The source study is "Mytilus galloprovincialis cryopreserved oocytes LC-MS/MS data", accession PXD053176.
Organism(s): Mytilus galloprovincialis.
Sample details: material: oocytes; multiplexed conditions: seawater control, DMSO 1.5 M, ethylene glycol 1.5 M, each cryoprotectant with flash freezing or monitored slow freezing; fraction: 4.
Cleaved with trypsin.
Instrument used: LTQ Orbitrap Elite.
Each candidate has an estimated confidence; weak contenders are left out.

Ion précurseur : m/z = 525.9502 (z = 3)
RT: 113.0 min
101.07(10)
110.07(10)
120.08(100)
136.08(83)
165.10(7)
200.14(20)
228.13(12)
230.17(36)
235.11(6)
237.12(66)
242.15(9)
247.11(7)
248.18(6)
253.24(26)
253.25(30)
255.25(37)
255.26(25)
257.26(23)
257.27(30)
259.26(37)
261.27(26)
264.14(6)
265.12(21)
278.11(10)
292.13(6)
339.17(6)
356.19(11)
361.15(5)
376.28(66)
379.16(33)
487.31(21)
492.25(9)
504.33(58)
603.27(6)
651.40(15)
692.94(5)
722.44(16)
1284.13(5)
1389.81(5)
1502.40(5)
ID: TYNLQYAAFQK(+229.16)
Conf.: 99%
Could also be: none
Mods: a TMT 6/10/11-plex tag on K11
Backbone bonds with an ion: 7 of 10
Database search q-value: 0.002
Observed mass: 1574.829 Da
Order taken from the database: T1-Y2, Q5-A7
Annotation:
101.07  immonium Q
120.08  immonium F
136.08  immonium Y
200.14  internal NL-CO
228.13  internal NL
230.17  whole tag
235.11  internal YA
237.12  a(2)
242.15  internal LQ
247.11  b(2)-H2O
264.14  internal QY-CO
265.12  b(2)
278.11  internal YN
292.13  internal QY
356.19  internal NLQ
361.15  b(3)-H2O
376.28  y(1)
379.16  b(3)
487.31  y(2)-NH3
492.25  b(4)
504.33  y(2)
603.27  b(5)-NH3
651.40  y(3)
722.44  y(4)